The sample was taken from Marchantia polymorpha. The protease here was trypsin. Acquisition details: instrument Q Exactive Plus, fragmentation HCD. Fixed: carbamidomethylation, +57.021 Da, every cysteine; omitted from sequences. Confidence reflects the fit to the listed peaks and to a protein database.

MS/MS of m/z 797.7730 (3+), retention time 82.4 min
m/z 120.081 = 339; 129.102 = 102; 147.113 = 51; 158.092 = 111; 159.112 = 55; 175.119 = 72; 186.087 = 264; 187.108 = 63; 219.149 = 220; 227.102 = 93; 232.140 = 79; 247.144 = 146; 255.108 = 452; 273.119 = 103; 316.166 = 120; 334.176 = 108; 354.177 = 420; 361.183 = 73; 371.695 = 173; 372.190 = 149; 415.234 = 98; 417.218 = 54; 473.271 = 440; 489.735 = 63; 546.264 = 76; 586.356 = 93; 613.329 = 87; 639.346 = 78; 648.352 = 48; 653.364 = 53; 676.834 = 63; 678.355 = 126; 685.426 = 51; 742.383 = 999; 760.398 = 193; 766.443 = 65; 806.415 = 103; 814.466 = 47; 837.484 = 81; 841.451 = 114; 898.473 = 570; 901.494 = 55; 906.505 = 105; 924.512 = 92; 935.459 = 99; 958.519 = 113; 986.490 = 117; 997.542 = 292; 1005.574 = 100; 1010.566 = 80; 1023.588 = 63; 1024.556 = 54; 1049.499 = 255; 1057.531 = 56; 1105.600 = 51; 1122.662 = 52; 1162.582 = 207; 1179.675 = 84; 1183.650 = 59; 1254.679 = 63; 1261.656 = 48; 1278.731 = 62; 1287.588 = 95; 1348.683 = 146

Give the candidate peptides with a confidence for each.
NASVPALKDQIASVVGVPVENQR
Confidence in the match: near certain
Alternatives: none in contention

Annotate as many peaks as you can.
mz,ion
158.092,a2
159.112,internal SV-CO
175.119,y1
186.087,b2
187.108,internal SV
255.108,b3-H2O
273.119,b3
354.177,b4-H2O
371.695,y6++
372.190,b4
417.218,y3
546.264,y4
639.346,b13-H2O++
648.352,b13++
653.364,b7
742.383,y6
841.451,y7
898.473,y8
997.542,y9
1010.566,y19++
1183.650,y11
1254.679,y12
Another precursor seems to contribute: LLRDDFPEANDFGSEVIPGATK/3 at m/z 797.73, with y1 147.113, y5 473.271, y6 586.356, b5 613.329, y7 685.426, b6 760.398, y8 814.466, y9 901.494, y10 958.519, b8 986.490, b9 1057.531